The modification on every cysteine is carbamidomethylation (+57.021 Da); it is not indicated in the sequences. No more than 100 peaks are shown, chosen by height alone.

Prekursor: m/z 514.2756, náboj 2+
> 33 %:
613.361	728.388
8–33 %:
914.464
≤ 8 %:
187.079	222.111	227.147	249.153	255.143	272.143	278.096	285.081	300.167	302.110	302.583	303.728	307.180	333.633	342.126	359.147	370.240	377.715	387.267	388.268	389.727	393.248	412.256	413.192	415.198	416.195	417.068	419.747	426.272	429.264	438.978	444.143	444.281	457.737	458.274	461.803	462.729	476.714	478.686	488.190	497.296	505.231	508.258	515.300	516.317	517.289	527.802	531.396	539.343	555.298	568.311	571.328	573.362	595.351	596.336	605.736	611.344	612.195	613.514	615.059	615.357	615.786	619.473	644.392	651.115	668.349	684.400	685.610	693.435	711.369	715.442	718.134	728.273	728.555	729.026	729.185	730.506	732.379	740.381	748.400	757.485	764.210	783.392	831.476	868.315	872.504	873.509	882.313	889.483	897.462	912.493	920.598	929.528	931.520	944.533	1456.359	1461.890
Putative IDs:
  LWDPEVLR - 99%
Mods: none; Chemical formula: C48H74N12O13; Precursor error: -12.8 ppm; Matched intensity: 74%; Bond coverage: 4 of 7; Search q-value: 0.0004; Observed mass: 1026.537 Da; Cleavage: one end was not made by the enzyme; Order not shown by the fragments: P4-E5, V6-R8
Explained peaks: {"300.167": "b2+", "302.110": "internal WD", "307.180": "y5++", "342.126": "internal DPE", "370.240": "y3-NH3+", "387.267": "y3+", "388.268": "y3+ M+1", "415.198": "b3+", "457.737": "y7++", "595.351": "y5-H2O+", "596.336": "y5-NH3+", "613.361": "y5+", "711.369": "y6-NH3+", "728.388": "y6+", "914.464": "y7+"}

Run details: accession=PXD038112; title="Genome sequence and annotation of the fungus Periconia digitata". Sample source (organism): Periconia digitata. Recorded for this sample: strain: Y3 (CNCM I-4278); material: mycelium. enzyme=trypsin. The measurements were made on timsTOF Pro.